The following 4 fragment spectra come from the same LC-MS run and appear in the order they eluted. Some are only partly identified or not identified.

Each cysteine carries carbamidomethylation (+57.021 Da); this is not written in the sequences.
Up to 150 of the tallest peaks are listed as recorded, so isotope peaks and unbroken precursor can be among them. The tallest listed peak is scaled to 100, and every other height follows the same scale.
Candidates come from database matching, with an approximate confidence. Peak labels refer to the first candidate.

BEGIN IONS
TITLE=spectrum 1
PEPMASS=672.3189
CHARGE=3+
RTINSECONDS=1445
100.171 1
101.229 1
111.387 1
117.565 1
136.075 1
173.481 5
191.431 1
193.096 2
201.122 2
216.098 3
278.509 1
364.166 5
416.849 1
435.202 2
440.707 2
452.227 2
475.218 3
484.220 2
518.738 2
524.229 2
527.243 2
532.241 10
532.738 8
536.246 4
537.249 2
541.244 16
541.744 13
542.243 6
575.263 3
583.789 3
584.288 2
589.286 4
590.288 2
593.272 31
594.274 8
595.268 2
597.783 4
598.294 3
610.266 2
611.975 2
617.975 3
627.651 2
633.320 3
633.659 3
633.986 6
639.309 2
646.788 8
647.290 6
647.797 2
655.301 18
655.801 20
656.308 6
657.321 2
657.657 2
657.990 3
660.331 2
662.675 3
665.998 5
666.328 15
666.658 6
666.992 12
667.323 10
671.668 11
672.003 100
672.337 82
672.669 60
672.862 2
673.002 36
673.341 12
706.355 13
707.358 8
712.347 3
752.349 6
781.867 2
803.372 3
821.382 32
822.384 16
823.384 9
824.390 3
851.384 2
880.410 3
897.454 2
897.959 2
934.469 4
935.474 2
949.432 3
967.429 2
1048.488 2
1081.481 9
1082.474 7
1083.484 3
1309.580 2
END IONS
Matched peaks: 364.166 y3 +CGK, 435.202 y4 +A, 536.246 y5 +T, 593.272 y6 +G, 706.355 y7 +L, 821.382 y8 +D, 934.469 y9 +I, 216.098 b2 +TN, 452.227 b4 +VH, 589.286 b5 +H, 752.349 b6 +Y, 880.410 b8 +AG, 440.707 b8++, 967.429 b9 +S, 484.220 b9++, 1081.481 b10 +N, 541.244 b10++, 597.783 b11++ +I, 1309.580 b12 +D, 655.301 b12++, 575.263 y6-H2O, 803.372 y8-H2O, 949.432 b9-H2O, 475.218 b9-H2O++, 532.241 b10-H2O++, 646.788 b12-NH3++, 781.867 b15-H2O++, 136.075 immonium Y, 532.738 b10-H2O++ isotope, 537.249 y5 isotope, 541.744 b10++ isotope, 542.243 b10++ 2nd isotope, 590.288 b5 isotope, 594.274 y6 isotope, 647.290 b12-NH3++ isotope, 647.797 b12-NH3++ 2nd isotope, 655.801 b12++ isotope, 656.308 b12++ 2nd isotope, 707.358 y7 isotope, 822.384 y8 isotope, 823.384 y8 2nd isotope, 824.390 y8 3rd isotope, 935.474 y9 isotope
Match: TNVHHYAGSNIDLGTACGK
Confidence: high
Alternatives: none

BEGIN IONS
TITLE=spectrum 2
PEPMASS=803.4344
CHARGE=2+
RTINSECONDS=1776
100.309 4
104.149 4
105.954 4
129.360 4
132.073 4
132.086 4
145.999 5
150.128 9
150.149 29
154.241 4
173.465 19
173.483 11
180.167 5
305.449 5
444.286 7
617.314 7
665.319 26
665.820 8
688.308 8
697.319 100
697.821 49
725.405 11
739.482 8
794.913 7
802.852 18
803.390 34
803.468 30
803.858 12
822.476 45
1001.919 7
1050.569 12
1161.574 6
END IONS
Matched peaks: 444.286 y4, 725.405 y7 +PPS, 822.476 y8 +P, 1050.569 y10 +NN, 794.913 prec-NH3++
Match: NQTLVNNPPPSPSIK
Confidence: fairly high
Alternatives: none

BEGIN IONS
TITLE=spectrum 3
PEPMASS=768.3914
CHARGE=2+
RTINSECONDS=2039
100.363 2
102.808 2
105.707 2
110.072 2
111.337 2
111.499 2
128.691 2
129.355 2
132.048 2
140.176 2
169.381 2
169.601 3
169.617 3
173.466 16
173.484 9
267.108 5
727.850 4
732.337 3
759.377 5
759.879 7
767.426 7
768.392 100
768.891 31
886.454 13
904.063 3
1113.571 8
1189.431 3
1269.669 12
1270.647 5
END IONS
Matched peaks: 886.454 y9, 1113.571 y11 +NI, 1269.669 y13 +GV, 267.108 b2 +HE, 759.377 prec-H2O++, 759.879 prec-NH3++, 768.392 prec++, 110.072 immonium H, 768.891 prec++ isotope
Match: HEGVNIGGCGPIGIR
Confidence: low
Alternatives: none

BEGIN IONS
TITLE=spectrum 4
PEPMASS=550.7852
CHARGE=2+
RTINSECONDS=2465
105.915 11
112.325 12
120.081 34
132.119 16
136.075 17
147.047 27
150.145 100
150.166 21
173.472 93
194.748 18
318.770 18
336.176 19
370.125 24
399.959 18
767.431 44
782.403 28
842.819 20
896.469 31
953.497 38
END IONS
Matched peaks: 767.431 y7, 896.469 y8 +E, 953.497 y9 +G, 120.081 immonium F, 136.075 immonium Y
Match: FGEGYSSLLK
Confidence: fairly high
Alternatives: none

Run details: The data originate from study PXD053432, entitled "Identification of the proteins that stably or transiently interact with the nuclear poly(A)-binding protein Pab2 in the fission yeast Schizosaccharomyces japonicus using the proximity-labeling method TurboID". The sample under study is from Schizosaccharomyces japonicus. Enzymatic digestion was performed using trypsin. Which instrument and fragmentation? Orbitrap Fusion and HCD.